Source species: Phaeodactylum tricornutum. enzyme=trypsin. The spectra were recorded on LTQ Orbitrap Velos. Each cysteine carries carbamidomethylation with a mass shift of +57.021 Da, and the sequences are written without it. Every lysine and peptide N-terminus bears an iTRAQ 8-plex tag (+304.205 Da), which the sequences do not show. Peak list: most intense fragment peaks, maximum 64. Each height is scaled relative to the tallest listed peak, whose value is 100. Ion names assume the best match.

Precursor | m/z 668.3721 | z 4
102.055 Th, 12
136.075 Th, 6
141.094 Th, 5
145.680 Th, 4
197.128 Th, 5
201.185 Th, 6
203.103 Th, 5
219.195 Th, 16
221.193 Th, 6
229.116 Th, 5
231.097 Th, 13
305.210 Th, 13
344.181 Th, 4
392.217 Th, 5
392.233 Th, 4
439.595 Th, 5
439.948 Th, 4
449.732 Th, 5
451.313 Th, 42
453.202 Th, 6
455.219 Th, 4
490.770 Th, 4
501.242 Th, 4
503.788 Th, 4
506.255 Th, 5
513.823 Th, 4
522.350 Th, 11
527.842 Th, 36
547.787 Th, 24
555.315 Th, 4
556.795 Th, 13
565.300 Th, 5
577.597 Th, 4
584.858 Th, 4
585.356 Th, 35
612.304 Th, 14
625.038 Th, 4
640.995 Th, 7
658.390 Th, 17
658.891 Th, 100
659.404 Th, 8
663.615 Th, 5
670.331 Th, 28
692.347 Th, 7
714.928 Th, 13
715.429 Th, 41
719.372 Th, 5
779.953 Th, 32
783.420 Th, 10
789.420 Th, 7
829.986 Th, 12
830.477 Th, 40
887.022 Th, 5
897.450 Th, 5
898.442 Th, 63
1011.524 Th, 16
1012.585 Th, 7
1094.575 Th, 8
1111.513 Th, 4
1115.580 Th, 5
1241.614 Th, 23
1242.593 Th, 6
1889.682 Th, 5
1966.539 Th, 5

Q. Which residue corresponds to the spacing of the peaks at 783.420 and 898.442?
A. gap=115.022; residue=aspartate (D); residue mass=115.027

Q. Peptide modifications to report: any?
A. No, there is none to report.

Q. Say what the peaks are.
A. 451.313: y1 +K, 527.842: y4(2+) +GNK, 585.356: y5(2+) +D, 658.891: y6(2+) +F, 439.595: y6(3+), 715.429: y7(2+) +I, 779.953: y8(2+) +E, 830.477: y9(2+) +T, 887.022: y10(2+) +I, 670.331: b3 +SYD, 783.420: b4 +L, 898.442: b5 +D, 1011.524: b6 +I, 1241.614: b8 +TE, 203.103: int(TE-CO), 229.116: int(DL), 231.097: int(TE), 344.181: int(ITE), 102.055: immonium E, 136.075: immonium Y, 305.210: intact tag

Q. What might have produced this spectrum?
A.
- SYDLDITEIFDGNKK - 99%

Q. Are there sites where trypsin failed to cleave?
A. 1, on the C-terminal side of K14.

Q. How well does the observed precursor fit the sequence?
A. Theory gives m/z 668.3743; the error is then -3.3 ppm.

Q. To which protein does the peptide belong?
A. Carbonic anhydrase (CA, Q945G8), residues 54 to 68 (shared; other genes: 1).

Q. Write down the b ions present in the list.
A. b3, b4, b5, b6 and b8.